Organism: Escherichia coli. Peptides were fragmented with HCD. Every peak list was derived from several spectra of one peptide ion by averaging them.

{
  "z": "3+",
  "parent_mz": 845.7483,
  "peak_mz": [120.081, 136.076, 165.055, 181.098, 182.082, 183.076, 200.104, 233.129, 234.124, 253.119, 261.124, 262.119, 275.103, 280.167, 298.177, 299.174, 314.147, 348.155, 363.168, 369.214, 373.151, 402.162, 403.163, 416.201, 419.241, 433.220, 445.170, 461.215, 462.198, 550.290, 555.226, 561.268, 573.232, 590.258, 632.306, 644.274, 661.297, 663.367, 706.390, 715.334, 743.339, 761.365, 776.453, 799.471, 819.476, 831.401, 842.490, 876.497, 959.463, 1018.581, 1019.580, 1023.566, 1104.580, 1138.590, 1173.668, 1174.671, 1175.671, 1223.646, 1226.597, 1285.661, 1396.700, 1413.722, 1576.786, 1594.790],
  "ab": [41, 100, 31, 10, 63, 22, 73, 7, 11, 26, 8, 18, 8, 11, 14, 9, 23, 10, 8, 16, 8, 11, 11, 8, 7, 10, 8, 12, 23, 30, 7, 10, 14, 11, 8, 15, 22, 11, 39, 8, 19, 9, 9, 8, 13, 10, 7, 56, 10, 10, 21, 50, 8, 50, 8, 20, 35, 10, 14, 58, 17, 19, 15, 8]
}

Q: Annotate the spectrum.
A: 120.081 -> imm(F); 136.076 -> imm(Y); 182.082 -> y1; 183.076 -> b2-NH3; 200.104 -> b2; 234.124 -> int(NF-CO); 253.119 -> y2; 262.119 -> int(NF); 280.167 -> int(PSL-H2O); 298.177 -> int(PSL); 299.174 -> int(VAQ); 314.147 -> b3; 348.155 -> int(FEA); 363.168 -> int(AQY); 369.214 -> int(PSLA); 433.220 -> a4; 461.215 -> b4; 462.198 -> int(NFEA); 550.290 -> y5; 573.232 -> b5-NH3; 590.258 -> b5; 644.274 -> b6-NH3; 661.297 -> b6; 706.390 -> y6; 743.339 -> b7-NH3; 819.476 -> y7; 831.401 -> b8; 876.497 -> y8; 959.463 -> b9; 1023.566 -> y9; 1138.590 -> y10; 1285.661 -> y11; 1396.700 -> y12-NH3; 1413.722 -> y12; 1576.786 -> y13

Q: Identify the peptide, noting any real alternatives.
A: AQNFEAVAQYQFDFGLRPSLAY (0.99)

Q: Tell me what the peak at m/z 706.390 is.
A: m/z 706.390 is assigned as y6, that is, the last 6 residues (RPSLAY), charge 1+.

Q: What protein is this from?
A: Outer membrane porin C (ompC, P06996), residues 277 to 298.

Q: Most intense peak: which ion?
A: What appears at m/z 136.076 is imm(Y), namely the immonium ion of tyrosine.